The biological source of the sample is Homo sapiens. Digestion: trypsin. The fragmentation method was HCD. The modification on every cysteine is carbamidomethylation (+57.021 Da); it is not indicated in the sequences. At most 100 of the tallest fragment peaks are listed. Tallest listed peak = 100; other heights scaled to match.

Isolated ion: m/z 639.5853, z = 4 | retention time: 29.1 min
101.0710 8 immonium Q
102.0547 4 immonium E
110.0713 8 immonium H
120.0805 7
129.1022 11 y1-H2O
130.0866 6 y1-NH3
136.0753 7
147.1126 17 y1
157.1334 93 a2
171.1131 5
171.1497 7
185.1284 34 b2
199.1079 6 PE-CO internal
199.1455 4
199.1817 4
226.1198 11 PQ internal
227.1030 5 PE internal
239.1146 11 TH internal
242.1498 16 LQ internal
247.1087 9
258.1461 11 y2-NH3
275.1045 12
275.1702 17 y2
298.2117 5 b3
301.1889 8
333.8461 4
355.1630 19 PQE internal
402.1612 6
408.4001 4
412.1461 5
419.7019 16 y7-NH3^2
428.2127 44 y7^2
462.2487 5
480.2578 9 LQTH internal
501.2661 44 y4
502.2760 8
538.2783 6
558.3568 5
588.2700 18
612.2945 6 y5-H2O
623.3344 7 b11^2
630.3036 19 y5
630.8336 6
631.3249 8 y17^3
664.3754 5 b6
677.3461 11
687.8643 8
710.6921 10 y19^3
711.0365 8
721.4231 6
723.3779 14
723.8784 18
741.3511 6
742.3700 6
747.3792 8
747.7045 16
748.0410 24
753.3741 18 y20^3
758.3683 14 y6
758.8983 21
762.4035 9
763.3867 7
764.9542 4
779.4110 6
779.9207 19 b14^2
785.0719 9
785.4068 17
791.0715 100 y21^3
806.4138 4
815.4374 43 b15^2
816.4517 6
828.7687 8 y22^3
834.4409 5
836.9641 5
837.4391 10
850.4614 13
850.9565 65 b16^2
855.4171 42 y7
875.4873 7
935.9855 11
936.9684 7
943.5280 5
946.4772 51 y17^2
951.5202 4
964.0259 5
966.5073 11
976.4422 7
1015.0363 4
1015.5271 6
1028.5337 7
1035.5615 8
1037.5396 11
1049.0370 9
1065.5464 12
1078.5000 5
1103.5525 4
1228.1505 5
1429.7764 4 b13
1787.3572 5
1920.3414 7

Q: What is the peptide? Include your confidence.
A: ALLQTHPEAQRAIEAAPQEPEQK, probability 0.99

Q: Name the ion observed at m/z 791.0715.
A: m/z 791.0715: y21^3, the last 21 residues (LQTHPEAQRAIEAAPQEPEQK), charge 3+.

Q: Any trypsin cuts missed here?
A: 1 in total, after R11.

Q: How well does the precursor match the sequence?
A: -0.7 ppm, based on a calculated m/z of 639.5858.

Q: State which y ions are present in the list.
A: y1, y2, y4, y5, y6, y7, y17, y19, y20, y21 and y22.